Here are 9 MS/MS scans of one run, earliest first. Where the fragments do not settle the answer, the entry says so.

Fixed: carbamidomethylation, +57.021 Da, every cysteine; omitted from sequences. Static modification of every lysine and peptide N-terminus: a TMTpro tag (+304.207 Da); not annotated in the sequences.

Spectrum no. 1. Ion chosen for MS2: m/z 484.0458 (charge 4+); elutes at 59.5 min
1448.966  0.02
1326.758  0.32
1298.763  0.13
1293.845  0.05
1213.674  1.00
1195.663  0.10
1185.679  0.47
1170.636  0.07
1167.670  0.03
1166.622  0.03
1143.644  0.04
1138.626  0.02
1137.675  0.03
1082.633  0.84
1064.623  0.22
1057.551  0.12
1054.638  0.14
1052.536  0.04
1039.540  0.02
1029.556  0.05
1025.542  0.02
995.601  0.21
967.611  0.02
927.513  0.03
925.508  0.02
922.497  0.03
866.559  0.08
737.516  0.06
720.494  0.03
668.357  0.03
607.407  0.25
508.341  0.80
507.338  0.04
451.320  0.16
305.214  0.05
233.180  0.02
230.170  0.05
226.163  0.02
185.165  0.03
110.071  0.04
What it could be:
1) KEESMLVGK: 99%
Mods: only the fixed ones; Elemental formula: C67[13C]21H152N14[15N]6O24S; Calculated monoisotopic mass: 1932.1536 Da; Intensity explained: 86%; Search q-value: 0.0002; From protein: G protein-regulated inducer of neurite outgrowth 1 (Gprin1, A0A8I6AJM0); Stretches of unproven order: none
Peak assignments: y1^2+ at 226.163, intact tag at 305.214, y1 at 451.320, y2 at 508.341, y3 at 607.407, y4 at 720.494, b1 at 737.516, b2 at 866.559, a3 at 967.611, b3 at 995.601, a4 at 1054.638, b4-H2O at 1064.623, b4 at 1082.633, a5 at 1185.679, b5-H2O at 1195.663, b5 at 1213.674, a6 at 1298.763, b6 at 1326.758

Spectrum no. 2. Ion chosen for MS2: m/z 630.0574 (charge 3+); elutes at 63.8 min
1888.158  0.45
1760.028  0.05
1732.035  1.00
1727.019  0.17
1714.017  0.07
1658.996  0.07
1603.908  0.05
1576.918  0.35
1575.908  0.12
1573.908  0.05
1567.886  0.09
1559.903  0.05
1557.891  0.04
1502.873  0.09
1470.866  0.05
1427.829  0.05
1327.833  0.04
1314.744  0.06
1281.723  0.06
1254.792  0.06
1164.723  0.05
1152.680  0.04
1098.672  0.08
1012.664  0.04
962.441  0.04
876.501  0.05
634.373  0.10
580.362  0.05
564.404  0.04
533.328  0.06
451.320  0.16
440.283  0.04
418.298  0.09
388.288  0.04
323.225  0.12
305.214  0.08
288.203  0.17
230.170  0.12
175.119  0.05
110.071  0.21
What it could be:
1) LTDLEKEK: 90%
Mods: only the fixed ones; Elemental formula: C66[13C]21H149N13[15N]6O25; Calculated monoisotopic mass: 1887.1499 Da; Intensity explained: 25%; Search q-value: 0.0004; From protein: Rho-associated protein kinase 2 (Rock2, Q62868); Stretches of unproven order: T2-D3, L4-E5
Peak assignments: intact tag at 305.214, b1 at 418.298, y1 at 451.320, y2 at 580.362, b3 at 634.373, b5 at 876.501, y3 at 1012.664, y5 at 1254.792, y7 at 1470.866, p at 1888.158

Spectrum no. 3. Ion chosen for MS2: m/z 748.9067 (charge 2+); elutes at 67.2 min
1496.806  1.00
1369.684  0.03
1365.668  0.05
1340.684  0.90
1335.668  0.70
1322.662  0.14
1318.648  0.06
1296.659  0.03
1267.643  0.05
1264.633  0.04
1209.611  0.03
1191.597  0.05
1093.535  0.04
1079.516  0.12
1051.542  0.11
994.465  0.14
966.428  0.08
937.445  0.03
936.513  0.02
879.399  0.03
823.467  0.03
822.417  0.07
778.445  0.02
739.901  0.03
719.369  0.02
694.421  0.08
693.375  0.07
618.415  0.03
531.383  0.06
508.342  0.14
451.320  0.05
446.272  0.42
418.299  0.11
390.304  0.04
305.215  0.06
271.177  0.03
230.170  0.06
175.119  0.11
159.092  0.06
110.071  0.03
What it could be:
1) LLSCSADGTLR: 50%
2) LLSCSADGTIR: 50%
Peak assignments for the first candidate: y1 at 175.119, y2-NH3 at 271.177, intact tag at 305.215, a1 at 390.304, b1 at 418.299, y4 at 446.272, b2 at 531.383, b3 at 618.415, y7 at 719.369, p-H2O^2+ at 739.901, b4 at 778.445, y8 at 879.399, b6 at 936.513, y9 at 966.428, b7 at 1051.542, y10 at 1079.516, b9-H2O at 1191.597, b9 at 1209.611, p at 1496.806

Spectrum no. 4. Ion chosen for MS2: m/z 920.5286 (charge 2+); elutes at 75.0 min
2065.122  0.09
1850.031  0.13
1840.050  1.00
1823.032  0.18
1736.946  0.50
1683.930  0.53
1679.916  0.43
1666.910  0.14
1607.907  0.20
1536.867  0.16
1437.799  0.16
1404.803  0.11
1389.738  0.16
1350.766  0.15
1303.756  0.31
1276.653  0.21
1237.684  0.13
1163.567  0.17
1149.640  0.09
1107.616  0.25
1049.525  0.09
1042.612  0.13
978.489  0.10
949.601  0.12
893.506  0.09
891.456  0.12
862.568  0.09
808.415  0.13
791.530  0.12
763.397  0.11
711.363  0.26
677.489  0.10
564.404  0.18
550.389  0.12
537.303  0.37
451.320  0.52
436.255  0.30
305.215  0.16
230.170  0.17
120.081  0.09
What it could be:
1) MTPEQSANLLK: 99%
Mods: only the fixed ones; Elemental formula: C68[13C]14H140N16[15N]4O24S; Calculated monoisotopic mass: 1839.0421 Da; Intensity explained: 51%; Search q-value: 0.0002; Stretches of unproven order: P3-E4
Peak assignments: intact tag at 305.215, b1 at 436.255, y1 at 451.320, b2 at 537.303, y2 at 564.404, y3 at 677.489, b4 at 763.397, y4 at 791.530, y5 at 862.568, b5 at 891.456, y6 at 949.601, b6 at 978.489, b7 at 1049.525, b8 at 1163.567, b9 at 1276.653, y9 at 1303.756, b10 at 1389.738, y10 at 1404.803, p at 1840.050

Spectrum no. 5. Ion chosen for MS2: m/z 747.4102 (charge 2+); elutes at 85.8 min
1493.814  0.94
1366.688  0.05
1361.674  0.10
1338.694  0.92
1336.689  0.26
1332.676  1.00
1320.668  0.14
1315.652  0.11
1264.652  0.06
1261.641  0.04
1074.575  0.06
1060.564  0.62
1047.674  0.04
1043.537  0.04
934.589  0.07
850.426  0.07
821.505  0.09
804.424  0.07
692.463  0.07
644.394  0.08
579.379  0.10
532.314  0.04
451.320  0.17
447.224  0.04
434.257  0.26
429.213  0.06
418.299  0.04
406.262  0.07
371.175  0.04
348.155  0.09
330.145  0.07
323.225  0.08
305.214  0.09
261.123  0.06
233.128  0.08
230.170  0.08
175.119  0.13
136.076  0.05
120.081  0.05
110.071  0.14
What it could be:
1) EPICLTGIMR: 90%
Mods: only the fixed ones; Elemental formula: C58[13C]7H113N15[15N]2O18S2; Calculated monoisotopic mass: 1492.8066 Da; Intensity explained: 37%; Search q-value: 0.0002; Stretches of unproven order: P2-I3, L5-M9
Peak assignments: y1 at 175.119, intact tag at 305.214, int PIC at 371.175, a1 at 406.262, b1 at 434.257, b3 at 644.394, b4 at 804.424, y7 at 850.426, y9-NH3 at 1043.537, y9 at 1060.564, p at 1493.814

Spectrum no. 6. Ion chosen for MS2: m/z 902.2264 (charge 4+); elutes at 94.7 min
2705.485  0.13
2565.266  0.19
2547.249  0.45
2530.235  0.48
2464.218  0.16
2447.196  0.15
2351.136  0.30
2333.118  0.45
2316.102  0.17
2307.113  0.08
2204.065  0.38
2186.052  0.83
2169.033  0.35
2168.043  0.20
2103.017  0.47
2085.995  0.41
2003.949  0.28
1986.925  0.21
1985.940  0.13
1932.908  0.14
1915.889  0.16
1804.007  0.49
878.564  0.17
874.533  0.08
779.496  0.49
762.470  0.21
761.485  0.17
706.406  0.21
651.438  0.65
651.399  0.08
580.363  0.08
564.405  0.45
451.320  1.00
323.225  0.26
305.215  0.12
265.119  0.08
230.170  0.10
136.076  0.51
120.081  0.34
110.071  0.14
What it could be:
1) QELEQHSVDTASTSDAVTFITYVQSLK: 90%
Mods: only the fixed ones; Elemental formula: C146[13C]14H255N35[15N]4O54; Calculated monoisotopic mass: 3604.8758 Da; Intensity explained: 77%; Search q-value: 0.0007; Stretches of unproven order: Q1-D15
Peak assignments: imm(H) at 110.071, imm(F) at 120.081, imm(Y) at 136.076, int TY at 265.119, intact tag at 305.215, y1 at 451.320, y2 at 564.405, y3 at 651.438, y4-H2O at 761.485, y4-NH3 at 762.470, y4 at 779.496, y5 at 878.564, b15-NH3 at 1915.889, b15 at 1932.908, b16-H2O at 1985.940, b16-NH3 at 1986.925, b16 at 2003.949, b17-NH3 at 2085.995, b17 at 2103.017, b18-H2O at 2186.052, b18 at 2204.065, b19-H2O at 2333.118, b19 at 2351.136, b20-NH3 at 2447.196, b20 at 2464.218, b21-H2O at 2547.249, b21 at 2565.266

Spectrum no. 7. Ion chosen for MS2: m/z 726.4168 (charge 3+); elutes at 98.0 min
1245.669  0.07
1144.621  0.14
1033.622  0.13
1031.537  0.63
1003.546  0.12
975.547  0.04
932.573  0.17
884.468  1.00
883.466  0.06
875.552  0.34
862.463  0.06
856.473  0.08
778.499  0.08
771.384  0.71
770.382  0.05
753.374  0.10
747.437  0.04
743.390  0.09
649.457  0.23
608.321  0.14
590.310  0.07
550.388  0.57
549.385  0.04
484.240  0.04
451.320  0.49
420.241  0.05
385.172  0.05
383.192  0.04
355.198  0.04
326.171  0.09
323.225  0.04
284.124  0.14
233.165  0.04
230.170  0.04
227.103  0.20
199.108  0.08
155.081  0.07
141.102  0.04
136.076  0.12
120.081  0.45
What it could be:
1) DTSYLFITGPEVVK: 99%
Mods: only the fixed ones; Elemental formula: C89[13C]14H163N17[15N]4O29; Calculated monoisotopic mass: 2176.2277 Da; Intensity explained: 92%; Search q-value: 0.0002; From protein: Propionyl-CoA carboxylase beta chain, mitochondrial (Pccb, A6I2G1); Stretches of unproven order: T2-S3
Peak assignments: imm(F) at 120.081, imm(Y) at 136.076, int GP at 155.081, int PE-CO at 199.108, int PE at 227.103, int GPE at 284.124, int PEV at 326.171, int GPEV at 383.192, int TGPE at 385.172, b1 at 420.241, y1 at 451.320, y2 at 550.388, b3-H2O at 590.310, b3 at 608.321, y3 at 649.457, a4 at 743.390, b4-H2O at 753.374, b4 at 771.384, y4 at 778.499, a5 at 856.473, y5 at 875.552, b5 at 884.468, y6 at 932.573, a6 at 1003.546, b6 at 1031.537, y7 at 1033.622, b7 at 1144.621, b8 at 1245.669

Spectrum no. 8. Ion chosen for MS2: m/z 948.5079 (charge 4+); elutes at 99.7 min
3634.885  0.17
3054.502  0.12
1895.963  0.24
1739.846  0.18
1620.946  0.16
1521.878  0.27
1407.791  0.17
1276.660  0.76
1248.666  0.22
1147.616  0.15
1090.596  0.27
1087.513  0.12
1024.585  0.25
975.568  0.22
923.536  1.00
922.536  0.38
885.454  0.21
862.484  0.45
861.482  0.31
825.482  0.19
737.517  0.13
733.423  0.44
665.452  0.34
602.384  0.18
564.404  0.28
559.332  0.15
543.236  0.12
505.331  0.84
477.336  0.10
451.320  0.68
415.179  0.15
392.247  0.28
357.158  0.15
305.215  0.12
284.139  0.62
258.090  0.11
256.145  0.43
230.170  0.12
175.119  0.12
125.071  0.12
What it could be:
1) KPSETQELVQQVLSLATQDSDNPDLRDR: 90%
Mods: only the fixed ones; Elemental formula: C148[13C]14H270N42[15N]4O57; Calculated monoisotopic mass: 3789.9994 Da; Intensity explained: 12%; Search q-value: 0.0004; From protein: AP-2 complex subunit beta (Ap2b1, P62944); Stretches of unproven order: P2-L8, Q10-D19, S20-D21, N22-D24, L25-D27
Peak assignments: y1 at 175.119, intact tag at 305.215, y4 at 559.332, b1 at 737.517, y7 at 885.454, y9 at 1087.513, b8 at 1521.878, b9 at 1620.946, y27 at 3054.502

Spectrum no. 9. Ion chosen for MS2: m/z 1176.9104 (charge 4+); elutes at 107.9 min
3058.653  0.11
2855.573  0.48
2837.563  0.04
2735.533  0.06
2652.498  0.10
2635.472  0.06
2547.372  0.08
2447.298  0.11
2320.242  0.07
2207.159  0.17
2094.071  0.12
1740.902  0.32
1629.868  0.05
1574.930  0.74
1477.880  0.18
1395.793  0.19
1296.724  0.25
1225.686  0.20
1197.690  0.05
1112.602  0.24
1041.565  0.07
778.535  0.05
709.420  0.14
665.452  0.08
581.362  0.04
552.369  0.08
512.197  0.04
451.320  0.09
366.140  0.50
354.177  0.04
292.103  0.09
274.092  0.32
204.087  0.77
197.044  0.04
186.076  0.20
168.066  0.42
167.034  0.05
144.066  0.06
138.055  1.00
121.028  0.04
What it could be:
1) GVDHLTNAIAVCGQPQQLLQVLQQTLPPPVFQMLLTK: 90%
Mods: only the fixed ones; Elemental formula: C200[13C]14H353N51[15N]4O58S2; Calculated monoisotopic mass: 4703.6156 Da; Intensity explained: 39%; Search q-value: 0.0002; From protein: Mitochondrial import receptor subunit TOM20 homolog (Tomm20, Q62760); Stretches of unproven order: G1-N7, C12-Q14, P15-Q17, Q20-V21, L22-L26, P28-M33
Peak assignments: int QPQ at 354.177, y1 at 451.320, y2 at 552.369, y3 at 665.452, y4 at 778.535, b7 at 1041.565, b8 at 1112.602, a9 at 1197.690, b9 at 1225.686, b10 at 1296.724, b11 at 1395.793, y10 at 1477.880, y11 at 1574.930, b14 at 1740.902, b17 at 2094.071, b18 at 2207.159, b19 at 2320.242, b21 at 2547.372

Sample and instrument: Source organism: Rattus norvegicus. Conditions of this sample: material: hippocampus; time: young adult (8 weeks old at start); tmt mix: ethanol gavage and water gavage rats; fraction: 7. For digestion, trypsin was used. The instrument used was Q Exactive HF.